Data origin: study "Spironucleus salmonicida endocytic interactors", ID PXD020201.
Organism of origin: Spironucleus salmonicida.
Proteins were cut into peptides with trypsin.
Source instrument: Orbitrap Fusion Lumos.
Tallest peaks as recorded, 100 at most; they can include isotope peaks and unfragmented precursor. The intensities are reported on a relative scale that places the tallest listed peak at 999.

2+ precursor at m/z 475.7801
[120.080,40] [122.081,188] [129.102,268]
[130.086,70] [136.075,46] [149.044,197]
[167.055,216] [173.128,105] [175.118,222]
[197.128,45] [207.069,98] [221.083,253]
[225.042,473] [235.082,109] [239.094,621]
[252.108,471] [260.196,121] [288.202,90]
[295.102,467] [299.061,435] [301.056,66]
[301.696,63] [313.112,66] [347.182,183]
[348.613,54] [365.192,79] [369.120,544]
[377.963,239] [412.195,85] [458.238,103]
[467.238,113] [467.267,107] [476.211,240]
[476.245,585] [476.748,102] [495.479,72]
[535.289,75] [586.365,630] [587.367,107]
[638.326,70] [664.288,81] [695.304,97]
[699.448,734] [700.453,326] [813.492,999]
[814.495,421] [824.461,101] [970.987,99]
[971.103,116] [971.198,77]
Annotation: {"175.118": "y1 +R", "586.365": "y5", "699.448": "y6 +I", "813.492": "y7 +N", "252.108": "b2 +HN", "365.192": "b3 +I", "235.082": "b2-NH3", "347.182": "b3-H2O", "467.267": "prec-NH3²⁺", "587.367": "y5 13C", "700.453": "y6 13C", "814.495": "y7 13C"}
Peptide call: HNIGLIQR
Probability: 0.99
Modified residues: none | Molecular formula: C41H71N15O11 | Monoisotopic mass: 949.5457 Da | Share of listed intensity explained: 39% | Backbone bonds with an ion: 4 of 7 | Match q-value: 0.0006 | Source protein: Calponin homology (CH) domain-containing protein (SS50377_13331, V6LS56) | Location: 266-273